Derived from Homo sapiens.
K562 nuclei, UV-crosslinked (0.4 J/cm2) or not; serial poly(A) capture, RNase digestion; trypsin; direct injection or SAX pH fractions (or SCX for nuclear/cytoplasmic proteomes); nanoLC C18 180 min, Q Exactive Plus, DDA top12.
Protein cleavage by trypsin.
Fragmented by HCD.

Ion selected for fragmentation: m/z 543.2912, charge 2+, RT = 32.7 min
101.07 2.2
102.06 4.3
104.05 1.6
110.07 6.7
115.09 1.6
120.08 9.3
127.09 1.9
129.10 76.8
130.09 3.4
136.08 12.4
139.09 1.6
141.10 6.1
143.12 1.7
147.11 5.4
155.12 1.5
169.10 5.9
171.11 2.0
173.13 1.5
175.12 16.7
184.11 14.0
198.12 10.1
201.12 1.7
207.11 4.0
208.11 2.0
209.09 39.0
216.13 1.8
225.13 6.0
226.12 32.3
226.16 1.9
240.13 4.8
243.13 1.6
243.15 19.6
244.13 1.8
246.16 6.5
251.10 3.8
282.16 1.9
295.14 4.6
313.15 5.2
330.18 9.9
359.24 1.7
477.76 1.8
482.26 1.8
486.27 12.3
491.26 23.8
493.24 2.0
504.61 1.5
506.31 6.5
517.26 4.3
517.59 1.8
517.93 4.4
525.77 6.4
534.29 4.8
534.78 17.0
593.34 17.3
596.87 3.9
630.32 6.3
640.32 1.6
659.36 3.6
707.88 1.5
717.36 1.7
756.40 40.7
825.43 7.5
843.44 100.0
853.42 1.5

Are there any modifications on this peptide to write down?
Modifications to report: none.

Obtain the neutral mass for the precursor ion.
M = (m/z − 1.00728) × 2 = 1084.568 Da.

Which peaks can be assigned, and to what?
120.08 [immonium F], 136.08 [immonium Y], 175.12 [y1], 198.12 [int(KS-H2O)], 216.13 [int(KS)], 225.13 [b2-H2O], 226.12 [b2-NH3], 243.15 [b2], 246.16 [y2], 251.10 [int(SY)], 313.15 [b3-NH3], 330.18 [b3], 359.24 [y3], 477.76 [y8-NH3++], 486.27 [y8++], 493.24 [b4], 506.31 [y4], 534.29 [precursor-H2O++], 534.78 [precursor-NH3++], 593.34 [y5], 756.40 [y6], 825.43 [y7-H2O], 843.44 [y7]

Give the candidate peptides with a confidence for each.
#1 NKSYSFIAR - confident

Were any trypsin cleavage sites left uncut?
1, C-terminal to K2.